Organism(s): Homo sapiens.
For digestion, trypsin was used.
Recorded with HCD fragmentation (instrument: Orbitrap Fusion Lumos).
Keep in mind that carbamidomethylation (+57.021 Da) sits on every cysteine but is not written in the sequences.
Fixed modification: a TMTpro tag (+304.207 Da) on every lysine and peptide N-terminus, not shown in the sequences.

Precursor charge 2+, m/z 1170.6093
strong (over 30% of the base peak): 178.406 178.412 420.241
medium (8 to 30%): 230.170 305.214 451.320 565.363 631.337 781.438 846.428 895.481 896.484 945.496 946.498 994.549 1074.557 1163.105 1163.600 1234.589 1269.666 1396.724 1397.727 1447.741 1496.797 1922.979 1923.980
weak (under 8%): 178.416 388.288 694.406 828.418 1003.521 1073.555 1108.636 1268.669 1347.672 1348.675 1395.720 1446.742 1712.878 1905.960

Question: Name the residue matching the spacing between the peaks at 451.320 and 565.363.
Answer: Peak-to-peak difference 114.043; matches asparagine (N), residue mass 114.043.

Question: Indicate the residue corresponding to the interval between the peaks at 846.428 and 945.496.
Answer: The gap equals 99.068 and corresponds to valine (V), which has a residue mass of 99.068.

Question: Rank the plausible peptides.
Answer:
1) DPNSQVGACIVNSENK (secure, 99%)

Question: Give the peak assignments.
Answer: 305.214 -> whole tag, 420.241 -> b1, 451.320 -> y1, 565.363 -> y2, 631.337 -> b3, 694.406 -> y3, 781.438 -> y4, 828.418 -> b5-H2O, 846.428 -> b5, 895.481 -> y5, 896.484 -> y5 isotope, 945.496 -> b6, 994.549 -> y6, 1073.555 -> b8, 1395.720 -> y10

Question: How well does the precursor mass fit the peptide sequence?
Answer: Calculation gives m/z 1170.6091, hence an error of +0.2 ppm.

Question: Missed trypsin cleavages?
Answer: None present.